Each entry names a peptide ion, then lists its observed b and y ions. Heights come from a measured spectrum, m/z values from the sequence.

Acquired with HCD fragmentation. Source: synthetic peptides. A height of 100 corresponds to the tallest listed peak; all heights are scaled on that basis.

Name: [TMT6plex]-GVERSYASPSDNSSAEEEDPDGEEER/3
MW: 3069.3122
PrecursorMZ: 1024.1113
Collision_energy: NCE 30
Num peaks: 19
175.119 5 y1
304.162 5 y2
619.268 30 y5
689.844 45 b11²⁺
746.865 5 b12²⁺
790.381 5 b13²⁺
831.348 70 y7
833.897 10 b14²⁺
869.416 5 b15²⁺
933.937 15 b16²⁺
946.375 5 y8
992.536 5 b7
998.458 10 b17²⁺
1062.980 10 b18²⁺
1075.417 5 y9
1120.493 100 b19²⁺
1204.460 5 y10
1226.533 25 b21²⁺
1692.647 5 y15

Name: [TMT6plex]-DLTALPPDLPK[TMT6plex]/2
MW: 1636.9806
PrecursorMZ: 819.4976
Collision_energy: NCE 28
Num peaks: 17
345.197 4 b1
376.276 5 y1
448.276 6 y6²⁺
458.281 8 b2
473.328 20 y2
559.329 7 b3
586.413 28 y3
630.366 25 b4
701.440 4 y4
743.450 98 b5
840.503 4 b6
895.545 100 y6
1008.629 7 y7
1052.583 18 b8
1079.666 4 y8
1165.667 7 b9
1180.714 4 y9

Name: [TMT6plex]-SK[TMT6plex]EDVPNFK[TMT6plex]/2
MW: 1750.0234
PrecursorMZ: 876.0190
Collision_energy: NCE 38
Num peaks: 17
317.202 75 b1
376.276 22 y1
459.768 17 b4²⁺
509.303 4 b5²⁺
523.344 14 y2
614.851 5 b7²⁺
674.460 7 b2
717.922 5 y8²⁺
734.440 64 y4
803.503 9 b3
833.508 34 y5
918.530 100 b4
948.535 5 y6
1017.598 35 b5
1077.578 5 y7
1228.694 5 b7
1375.762 4 b8

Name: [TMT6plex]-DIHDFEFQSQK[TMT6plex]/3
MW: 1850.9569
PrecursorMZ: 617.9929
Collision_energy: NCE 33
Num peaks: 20
298.174 18 b3²⁺
345.197 11 b1
355.687 100 b4²⁺
376.276 27 y1
429.221 29 b5²⁺
458.281 15 b2
493.743 82 b6²⁺
504.334 19 y2
567.277 17 b7²⁺
591.366 58 y3
595.340 11 b3
631.306 6 b8²⁺
674.822 2 b9²⁺
710.367 19 b4
719.425 18 y4
857.435 4 b5
866.493 11 y5
986.478 9 b6
995.536 3 y6
1133.547 2 b7

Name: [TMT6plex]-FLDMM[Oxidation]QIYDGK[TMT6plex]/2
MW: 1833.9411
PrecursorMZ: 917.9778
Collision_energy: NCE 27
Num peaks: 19
376.276 7 y1
377.239 18 b1
433.297 100 y2
490.323 14 b2
548.324 10 y3
605.350 53 b3
711.387 19 y4
736.390 7 b4
824.472 8 y5
883.426 6 b5
952.530 4 y6
1011.484 5 b6
1099.566 3 y7
1124.568 6 b7
1230.606 14 y8
1287.631 2 b8
1345.633 3 y9
1402.658 21 b9
1458.717 3 y10

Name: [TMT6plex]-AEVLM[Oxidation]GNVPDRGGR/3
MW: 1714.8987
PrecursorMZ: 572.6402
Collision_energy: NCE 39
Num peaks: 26
175.119 16 y1
223.135 100 y4²⁺
232.140 2 y2
280.649 2 y5²⁺
289.162 22 y3
301.207 16 b1
329.175 23 y6²⁺
378.709 9 y7²⁺
430.250 44 b2
435.731 4 y8²⁺
445.263 21 y4
464.241 21 y9²⁺
529.318 71 b3
560.290 2 y5
594.301 1 y11²⁺
642.402 61 b4
643.835 2 y12²⁺
657.343 16 y6
708.357 2 y13²⁺
714.379 3 b11²⁺
756.411 1 y7
771.401 5 b13²⁺
789.438 3 b5
846.459 2 b6
927.476 3 y9
960.502 5 b7

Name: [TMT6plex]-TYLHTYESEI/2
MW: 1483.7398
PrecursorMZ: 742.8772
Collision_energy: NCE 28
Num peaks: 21
132.102 1 y1
261.145 1 y2
331.218 2 b1
348.177 4 y3
423.240 37 b5²⁺
477.219 4 y4
494.281 5 b2
504.771 19 b6²⁺
569.293 100 b7²⁺
607.365 19 b3
612.809 49 b8²⁺
640.282 3 y5
677.330 89 b9²⁺
741.330 3 y6
744.424 26 b4
845.472 18 b5
878.389 4 y7
1008.535 6 b6
1137.578 6 b7
1154.536 2 y9
1224.610 2 b8

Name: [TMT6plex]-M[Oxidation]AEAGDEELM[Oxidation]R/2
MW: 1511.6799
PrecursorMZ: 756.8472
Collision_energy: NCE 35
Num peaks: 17
175.119 100 y1
322.154 4 y2
377.206 45 b1
435.238 28 y3
448.243 11 b2
564.281 19 y4
577.285 34 b3
648.322 19 b4
705.344 6 b5
820.371 49 b6
865.372 9 y7
936.409 13 y8
949.413 15 b7
1065.452 6 y9
1078.456 28 b8
1136.489 17 y10
1191.540 9 b9